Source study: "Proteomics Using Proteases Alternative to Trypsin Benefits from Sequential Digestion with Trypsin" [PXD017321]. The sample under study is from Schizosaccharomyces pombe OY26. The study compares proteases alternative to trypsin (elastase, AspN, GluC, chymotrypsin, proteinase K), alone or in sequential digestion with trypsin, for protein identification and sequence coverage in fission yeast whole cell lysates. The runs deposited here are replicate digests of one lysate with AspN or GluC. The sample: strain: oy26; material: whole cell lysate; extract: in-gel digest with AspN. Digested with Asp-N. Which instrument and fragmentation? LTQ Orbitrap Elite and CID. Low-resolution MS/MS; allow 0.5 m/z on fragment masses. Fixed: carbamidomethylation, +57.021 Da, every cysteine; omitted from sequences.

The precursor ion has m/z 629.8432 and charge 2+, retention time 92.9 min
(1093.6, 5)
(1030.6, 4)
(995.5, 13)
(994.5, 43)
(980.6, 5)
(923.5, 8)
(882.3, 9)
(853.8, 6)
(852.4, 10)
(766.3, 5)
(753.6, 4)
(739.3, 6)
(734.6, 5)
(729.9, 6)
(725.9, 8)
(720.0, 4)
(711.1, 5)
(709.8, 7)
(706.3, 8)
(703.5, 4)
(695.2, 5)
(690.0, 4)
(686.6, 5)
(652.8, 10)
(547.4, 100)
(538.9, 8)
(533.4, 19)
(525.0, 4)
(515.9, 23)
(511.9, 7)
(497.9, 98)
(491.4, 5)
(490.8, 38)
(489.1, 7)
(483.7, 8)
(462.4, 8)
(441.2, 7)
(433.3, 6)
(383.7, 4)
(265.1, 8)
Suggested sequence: DIPREQIAAVF (prob. 99%)
Molecular formula: C57H91N15O17 | Theoretical neutral mass: 1257.6717 Da | Explained intensity: 59% | Backbone bonds with an ion: 6 of 10 | Organism: Schizosaccharomyces pombe
Assignments:
| m/z | ion |
|---|---|
| 265.1 | y(2) |
| 497.9 | b(9)²⁺ |
| 515.9 | y(9)²⁺ |
| 547.4 | b(10)²⁺ |
| 739.3 | b(6) |
| 852.4 | b(7) |
| 923.5 | b(8) |
| 994.5 | b(9) |
| 995.5 | b(9) M+1 |
| 1030.6 | y(9) |
| 1093.6 | b(10) |